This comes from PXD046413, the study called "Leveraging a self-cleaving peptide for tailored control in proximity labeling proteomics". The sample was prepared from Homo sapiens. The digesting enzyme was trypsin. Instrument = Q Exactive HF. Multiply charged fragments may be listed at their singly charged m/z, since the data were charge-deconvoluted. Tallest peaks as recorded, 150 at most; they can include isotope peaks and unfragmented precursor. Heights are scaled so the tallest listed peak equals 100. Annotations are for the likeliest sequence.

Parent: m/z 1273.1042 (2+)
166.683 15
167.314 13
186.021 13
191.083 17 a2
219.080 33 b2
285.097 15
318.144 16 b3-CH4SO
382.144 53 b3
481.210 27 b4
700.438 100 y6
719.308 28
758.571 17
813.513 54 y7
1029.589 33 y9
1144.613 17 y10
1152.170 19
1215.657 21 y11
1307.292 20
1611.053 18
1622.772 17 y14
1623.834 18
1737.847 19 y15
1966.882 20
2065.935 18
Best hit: M(ox)AYVVDLDDEYADTDIPTTLIR
Posterior probability: 0.90
Modified residues: oxidation on M1 | Molecular formula: C111H173N25O41S | Theoretical neutral mass: 2544.1942 Da | Matched intensity: 65% | Backbone bonds with an ion: 10 of 21 | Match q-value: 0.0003 | Measured neutral mass: 2544.194 Da | Order not shown by the fragments: M1-A2, V5-L7, D9-Y11, T14-D15, P17-R22